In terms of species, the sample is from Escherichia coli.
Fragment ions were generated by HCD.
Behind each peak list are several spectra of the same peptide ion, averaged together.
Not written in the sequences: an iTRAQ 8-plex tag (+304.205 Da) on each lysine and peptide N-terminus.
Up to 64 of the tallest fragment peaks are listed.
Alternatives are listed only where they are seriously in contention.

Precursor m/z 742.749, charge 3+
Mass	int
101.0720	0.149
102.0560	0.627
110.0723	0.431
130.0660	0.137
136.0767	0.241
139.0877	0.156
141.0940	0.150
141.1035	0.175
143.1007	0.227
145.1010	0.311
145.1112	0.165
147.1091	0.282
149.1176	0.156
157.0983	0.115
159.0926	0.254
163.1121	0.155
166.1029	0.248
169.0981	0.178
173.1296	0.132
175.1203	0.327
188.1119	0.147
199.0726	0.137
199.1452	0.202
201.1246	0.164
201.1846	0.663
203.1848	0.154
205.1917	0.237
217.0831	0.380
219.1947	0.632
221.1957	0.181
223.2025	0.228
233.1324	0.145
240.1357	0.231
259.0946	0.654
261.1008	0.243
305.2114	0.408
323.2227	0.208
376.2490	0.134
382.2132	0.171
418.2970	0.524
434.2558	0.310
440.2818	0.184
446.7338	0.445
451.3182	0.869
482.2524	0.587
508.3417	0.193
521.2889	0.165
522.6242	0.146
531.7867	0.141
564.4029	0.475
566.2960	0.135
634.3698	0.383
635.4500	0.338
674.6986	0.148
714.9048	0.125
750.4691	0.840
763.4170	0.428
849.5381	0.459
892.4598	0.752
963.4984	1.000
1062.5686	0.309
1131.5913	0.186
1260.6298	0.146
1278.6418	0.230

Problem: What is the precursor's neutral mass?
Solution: The m/z less the proton mass (1.00728), all multiplied by 3, is 2225.225 Da.

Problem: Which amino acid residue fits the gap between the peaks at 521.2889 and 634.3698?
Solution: A difference of 113.0809 is observed; it matches leucine or isoleucine (L/I), residue mass 113.0841.

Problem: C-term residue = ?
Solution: The residue is lysine (K).

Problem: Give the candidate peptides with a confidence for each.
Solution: ESIEEAVSEVVN(+0.98)ALK
ID confidence: 0.99
Alternative assignments: nothing close

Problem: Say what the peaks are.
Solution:
- 102.0560: immonium E
- 305.2114: whole tag
- 434.2558: b1
- 451.3182: y1
- 521.2889: b2
- 564.4029: y2
- 634.3698: b3
- 750.4691: y4
- 763.4170: b4
- 849.5381: y5
- 892.4598: b5
- 963.4984: b6
- 1062.5686: b7
- 1131.5913: b8-H2O
- 1260.6298: b9-H2O
- 1278.6418: b9

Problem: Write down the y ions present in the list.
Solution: y1, y2, y4 and y5.

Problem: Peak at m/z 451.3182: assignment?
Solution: m/z 451.3182 is labelled y1, which refers to the last residue (K), charge 1+.